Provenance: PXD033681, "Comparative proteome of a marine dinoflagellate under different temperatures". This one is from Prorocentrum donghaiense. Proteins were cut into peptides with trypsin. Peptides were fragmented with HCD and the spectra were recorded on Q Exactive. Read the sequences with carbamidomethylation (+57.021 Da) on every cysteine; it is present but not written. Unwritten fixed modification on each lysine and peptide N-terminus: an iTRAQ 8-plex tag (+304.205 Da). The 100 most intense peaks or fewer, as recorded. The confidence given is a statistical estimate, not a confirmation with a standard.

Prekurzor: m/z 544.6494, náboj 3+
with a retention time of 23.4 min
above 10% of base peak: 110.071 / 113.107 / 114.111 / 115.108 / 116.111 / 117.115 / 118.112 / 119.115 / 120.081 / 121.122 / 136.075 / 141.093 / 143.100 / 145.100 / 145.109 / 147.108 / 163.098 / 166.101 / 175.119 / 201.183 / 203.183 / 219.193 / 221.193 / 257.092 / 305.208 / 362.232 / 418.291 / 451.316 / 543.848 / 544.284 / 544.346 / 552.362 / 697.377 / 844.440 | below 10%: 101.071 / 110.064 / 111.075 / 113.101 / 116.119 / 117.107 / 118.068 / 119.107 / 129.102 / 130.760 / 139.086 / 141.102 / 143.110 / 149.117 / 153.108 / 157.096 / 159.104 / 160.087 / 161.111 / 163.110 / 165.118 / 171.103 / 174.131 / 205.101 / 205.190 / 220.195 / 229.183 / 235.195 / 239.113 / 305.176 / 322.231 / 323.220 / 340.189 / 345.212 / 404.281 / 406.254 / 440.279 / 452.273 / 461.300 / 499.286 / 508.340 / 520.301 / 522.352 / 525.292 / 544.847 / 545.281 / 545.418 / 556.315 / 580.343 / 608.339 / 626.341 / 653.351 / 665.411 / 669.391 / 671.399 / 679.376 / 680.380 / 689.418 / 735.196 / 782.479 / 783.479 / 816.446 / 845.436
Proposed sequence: GYTAFVHTK
Estimated probability: 0.99
PTMs: only the fixed ones
Error: -1.8 ppm
Bond coverage: 8 of 8
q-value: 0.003
Neutral mass: 1630.926 Da
Residues whose order the peaks leave open: none
Assignments: 451.32 = y1 +K | 552.36 = y2 +T | 689.42 = y3 +H | 345.21 = y3(2+) | 362.23 = b1 +G | 525.29 = b2 +Y | 626.34 = b3 +T | 697.38 = b4 +A | 844.44 = b5 +F | 671.40 = y3-H2O | 679.38 = b4-H2O | 816.45 = a5 | 110.07 = H immonium | 136.08 = Y immonium | 305.21 = whole tag | 113.11 = reporter | 114.11 = reporter | 115.11 = reporter | 116.11 = reporter | 116.12 = reporter | 117.11 = reporter | 117.12 = reporter | 118.11 = reporter | 119.11 = reporter | 119.12 = reporter | 121.12 = reporter | 111.08 = H immonium isotope